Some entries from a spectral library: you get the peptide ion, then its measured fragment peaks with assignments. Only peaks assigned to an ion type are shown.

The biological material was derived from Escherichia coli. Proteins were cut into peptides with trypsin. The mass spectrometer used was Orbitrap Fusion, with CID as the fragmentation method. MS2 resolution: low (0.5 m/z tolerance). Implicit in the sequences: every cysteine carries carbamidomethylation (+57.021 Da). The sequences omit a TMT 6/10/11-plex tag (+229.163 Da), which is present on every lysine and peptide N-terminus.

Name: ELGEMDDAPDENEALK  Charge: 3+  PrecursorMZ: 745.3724
[
376.27; 510 y1
377.26; 48 y1 13C
489.28; 452 y2
490.43; 42 y2 13C
545.67; 60 b8^2
560.33; 317 y3
564.25; 220 y8-NH3^2 or y8-H2O^2
572.93; 825 y8^2
585.13; 92 b9-H2O^2
608.25; 60 y9^2
658.34; 92 b4
689.36; 74 y4
716.43; 45 b11^2
789.33; 73 b5
803.42; 73 y5
804.39; 37 y5 13C
828.93; 96 b13-H2O^2
837.95; 897 b13^2
864.81; 217 b14-H2O^2 or b14-NH3^2
873.51; 801 b14^2
904.39; 39 b6
914.48; 42 y6-H2O
929.99; 583 b15^2
1019.46; 142 b7
1020.45; 37 b7 13C
1072.45; 41 b8-H2O
1090.47; 1000 b8
1091.47; 279 b8 13C
1144.56; 113 y8
1145.55; 39 y8 13C
1431.60; 75 b11
]
Estimated probability: 0.99

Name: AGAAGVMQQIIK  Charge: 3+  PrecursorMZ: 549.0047
[
376.26; 257 y1
458.27; 36 b8^2
489.34; 545 y2
490.34; 84 y2 13C
495.31; 27 y6^2
522.45; 293 b9^2
578.97; 1000 b10^2
602.38; 91 y3
603.36; 37 y3 13C
635.47; 364 b11^2
656.32; 97 b6
657.29; 43 b6 13C
712.48; 47 y4-H2O
730.46; 42 y4
787.45; 57 b7
1043.46; 30 b9
]
Estimated probability: 0.99

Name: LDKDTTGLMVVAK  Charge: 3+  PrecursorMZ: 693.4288
[
376.24; 233 y1
447.23; 279 y2
458.16; 119 b2
466.01; 377 b4^2
546.32; 447 y3
547.15; 104 y3 13C
567.10; 109 b6^2
595.43; 216 b7^2
632.19; 79 y10^2
645.43; 228 y4
651.74; 393 b8^2
717.71; 891 b9^2
767.31; 1000 b10^2
776.54; 276 y5
811.30; 306 y11^2
816.82; 735 b11^2
852.18; 460 b12^2
868.96; 96 y12^2
]
Estimated probability: 0.99